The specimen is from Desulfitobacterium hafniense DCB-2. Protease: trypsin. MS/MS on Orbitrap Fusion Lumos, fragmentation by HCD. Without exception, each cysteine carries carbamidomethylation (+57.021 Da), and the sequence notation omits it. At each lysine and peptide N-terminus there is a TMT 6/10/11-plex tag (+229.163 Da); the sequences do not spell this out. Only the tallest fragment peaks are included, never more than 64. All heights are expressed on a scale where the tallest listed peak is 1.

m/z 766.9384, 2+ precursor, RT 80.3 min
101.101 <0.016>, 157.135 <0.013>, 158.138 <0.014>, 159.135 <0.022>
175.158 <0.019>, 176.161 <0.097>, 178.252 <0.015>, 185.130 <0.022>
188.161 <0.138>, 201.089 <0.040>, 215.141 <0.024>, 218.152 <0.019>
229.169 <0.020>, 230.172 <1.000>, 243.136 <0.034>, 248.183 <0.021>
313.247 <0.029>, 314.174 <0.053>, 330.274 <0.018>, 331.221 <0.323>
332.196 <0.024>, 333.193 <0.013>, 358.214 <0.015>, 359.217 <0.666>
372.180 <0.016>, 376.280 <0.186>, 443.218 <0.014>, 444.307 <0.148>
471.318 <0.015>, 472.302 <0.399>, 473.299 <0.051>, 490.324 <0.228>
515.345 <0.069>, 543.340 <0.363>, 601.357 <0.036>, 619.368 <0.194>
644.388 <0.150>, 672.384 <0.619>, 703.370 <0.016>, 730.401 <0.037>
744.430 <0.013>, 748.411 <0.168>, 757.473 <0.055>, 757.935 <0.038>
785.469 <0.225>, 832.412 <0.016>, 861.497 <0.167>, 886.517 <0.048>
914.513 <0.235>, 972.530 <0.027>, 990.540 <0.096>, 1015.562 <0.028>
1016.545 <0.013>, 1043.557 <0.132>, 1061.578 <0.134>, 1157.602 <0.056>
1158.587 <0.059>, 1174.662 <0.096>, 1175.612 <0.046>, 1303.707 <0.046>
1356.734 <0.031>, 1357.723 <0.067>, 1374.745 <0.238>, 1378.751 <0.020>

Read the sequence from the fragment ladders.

The precursor at m/z 766.9384 with charge 2+ has a neutral mass of 1531.862 Da.

y ladder (C-terminus first), start = water + proton (19.018):
y1 376.280: +357.262 = K(+229.16)
y2 490.324: +114.044 = N
y3 619.368: +129.044 = E
y4 748.411: +129.043 = E
y5 861.497: +113.086 = L/I
y6 990.540: +129.043 = E
y7 1061.578: +71.038 = A
y8 1174.662: +113.084 = L/I
Intact peptide (MH+) less the final y ion: 358.21 = E with the terminal +229.16

Reading from the N-terminal end, the b series starts at a proton (1.007):
b1 359.217: +358.210 = E with the terminal +229.16
b2 472.302: +113.085 = L/I
b3 543.340: +71.038 = A
b4 672.384: +129.044 = E
b5 785.469: +113.085 = L/I
b6 914.513: +129.044 = E
b7 1043.557: +129.044 = E
b8 1157.602: +114.045 = N
MH+ less water exceeds the last b ion by 357.26, corresponding to K(+229.16)

Record: peptide ELAELEENK, matched; mass 1531.850 Da, calculated. Caveat: nothing in these steps tells L from I.

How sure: 0.99
Assigned peaks: internal-LA-CO 157.14, internal-LA 185.13, internal-AE 201.09, internal-EL-CO 215.14, whole tag 230.17, internal-EL 243.14, internal-LAE 314.17, a1 331.22, b1 359.22, internal-ELE 372.18, y1 376.28, internal-AELE 443.22, a2 444.31, b2 472.30, y2-NH3 473.30, y2 490.32, a3 515.35, b3 543.34, y3-H2O 601.36, y3 619.37, a4 644.39, b4 672.38, y4-H2O 730.40, y4 748.41, a5 757.47, precursor-H2O(2+) 757.94, b5 785.47, y5 861.50, a6 886.52, b6 914.51, y6-H2O 972.53, y6 990.54, a7 1015.56, b7 1043.56, y7 1061.58, b8 1157.60, y8 1174.66